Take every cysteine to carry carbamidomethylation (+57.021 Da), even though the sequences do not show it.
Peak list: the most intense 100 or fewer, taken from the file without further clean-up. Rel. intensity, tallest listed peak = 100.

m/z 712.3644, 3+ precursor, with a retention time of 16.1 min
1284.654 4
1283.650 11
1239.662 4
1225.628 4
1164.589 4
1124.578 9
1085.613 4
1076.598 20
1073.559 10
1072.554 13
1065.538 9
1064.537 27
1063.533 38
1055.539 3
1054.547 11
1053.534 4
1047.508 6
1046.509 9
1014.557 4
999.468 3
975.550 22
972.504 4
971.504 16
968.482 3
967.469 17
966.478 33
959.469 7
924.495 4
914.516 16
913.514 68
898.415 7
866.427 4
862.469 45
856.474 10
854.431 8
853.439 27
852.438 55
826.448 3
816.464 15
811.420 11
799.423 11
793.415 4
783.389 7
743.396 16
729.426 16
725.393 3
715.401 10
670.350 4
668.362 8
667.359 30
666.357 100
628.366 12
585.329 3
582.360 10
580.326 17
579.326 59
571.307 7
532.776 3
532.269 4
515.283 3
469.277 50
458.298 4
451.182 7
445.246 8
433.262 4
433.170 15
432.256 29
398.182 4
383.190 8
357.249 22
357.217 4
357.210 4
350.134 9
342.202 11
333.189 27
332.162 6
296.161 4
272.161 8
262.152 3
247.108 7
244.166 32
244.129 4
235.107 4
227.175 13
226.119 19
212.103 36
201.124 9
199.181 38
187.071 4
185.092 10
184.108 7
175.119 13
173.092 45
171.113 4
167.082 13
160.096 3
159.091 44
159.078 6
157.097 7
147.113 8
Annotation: 159.078 = int. AS, 159.091 = immonium W, 160.096 = immonium W+i, 171.113 = int. AV, 173.092 = b(2), 175.119 = y(1), 184.108 = int. PN-CO, 212.103 = int. PN, 235.107 = int. SF, 244.129 = int. DK, 244.166 = a(3), 262.152 = y(2), 272.161 = b(3), 333.189 = y(3), 342.202 = int. IDI, 357.210 = int. DKI, 398.182 = int. PNW, 432.256 = y(4), 433.262 = y(4)+i, 515.283 = b(5), 532.269 = y(9)^2, 532.776 = y(9)^2+i, 579.326 = y(5), 580.326 = y(5)+i, 628.366 = b(6), 666.357 = y(6), 667.359 = y(6)+i, 668.362 = y(6)+2i, 715.401 = a(7), 743.396 = b(7), 852.438 = y(7), 853.439 = y(7)+i, 854.431 = y(7)+2i, 856.474 = b(8), 966.478 = y(8), 967.469 = y(8)+i, 968.482 = y(8)+2i, 971.504 = b(9), 972.504 = b(9)+i, 1046.509 = y(9)-NH3, 1047.508 = y(9)-NH3+i, 1054.547 = b(10)-H2O, 1055.539 = b(10)-H2O+i, 1063.533 = y(9), 1064.537 = y(9)+i, 1065.538 = y(9)+2i, 1072.554 = b(10), 1073.559 = b(10)+i, 1164.589 = y(10), 1283.650 = b(12), 1284.654 = b(12)+i
Leading candidate: TAVDKIDIDTPNWSFVASR
Match confidence: almost certain
Other possibilities: none
Modified residues: none
Share of listed intensity explained: 60%
Cleavages seen: 16 of 18
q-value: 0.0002
Precursor neutral mass: 2134.071 Da

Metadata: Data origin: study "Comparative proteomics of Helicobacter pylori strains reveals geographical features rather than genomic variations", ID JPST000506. Protease used: trypsin.